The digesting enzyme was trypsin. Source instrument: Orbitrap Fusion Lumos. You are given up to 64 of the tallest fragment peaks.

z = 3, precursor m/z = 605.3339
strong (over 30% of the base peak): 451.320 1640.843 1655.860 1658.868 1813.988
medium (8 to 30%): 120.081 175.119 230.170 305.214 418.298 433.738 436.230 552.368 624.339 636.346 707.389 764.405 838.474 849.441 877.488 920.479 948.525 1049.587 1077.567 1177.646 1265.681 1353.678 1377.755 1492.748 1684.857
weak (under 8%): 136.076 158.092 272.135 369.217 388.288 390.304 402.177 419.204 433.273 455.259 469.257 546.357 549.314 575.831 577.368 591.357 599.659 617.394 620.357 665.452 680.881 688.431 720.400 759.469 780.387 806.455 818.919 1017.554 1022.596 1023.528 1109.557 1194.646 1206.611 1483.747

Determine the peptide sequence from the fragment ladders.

The precursor ion (m/z 605.3339, charge 3+) has a neutral mass of 1812.980 Da.

y ions, from the C-terminus, starting at water plus a proton (19.018):
y1 175.119: +156.101 = R
y3 436.230: +261.111 = a gap (could be F + N, in either order)
y4 549.314: +113.084 = L/I
y5 636.346: +87.032 = S
y6 764.405: +128.059 = Q
y7 877.488: +113.083 = L/I
y8 948.525: +71.037 = A
y9 1077.567: +129.042 = E
y10 1206.611: +129.044 = E
y11 1353.678: +147.067 = F
Mass difference, last y ion to MH+: 460.31 = R with the terminal +304.21

The steps fix [TMTpro]-RFEEALQSL<261.111>R, where a mass stands for residues that they leave open. I and L are not distinguished.

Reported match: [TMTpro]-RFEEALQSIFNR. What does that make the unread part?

261.111: FN, 261.111 by calculation
The whole peptide comes to 1812.981 Da, against 1812.980 measured.

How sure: secure, 99%
Ions assigned:
ion	m/z
y1+	175.12
y3+	436.23
y4+	549.31
y5+	636.35
y6+	764.41
y7+	877.49
y8+	948.53
y9+	1077.57
y10+	1206.61
y11+	1353.68
b3++	369.22
b4++	433.74
b5++	469.26
b8+	1265.68
y1-NH3+	158.09
y2-NH3+	272.14
y3-NH3+	419.20
b2-NH3+	591.36
b3-NH3+	720.40
b4-NH3+	849.44
b5-NH3+	920.48
b8-H2O++	624.34
b9-H2O++	680.88
precursor-NH3+++	599.66
precursor+	1813.99
immonium F	120.08
tag ion	305.21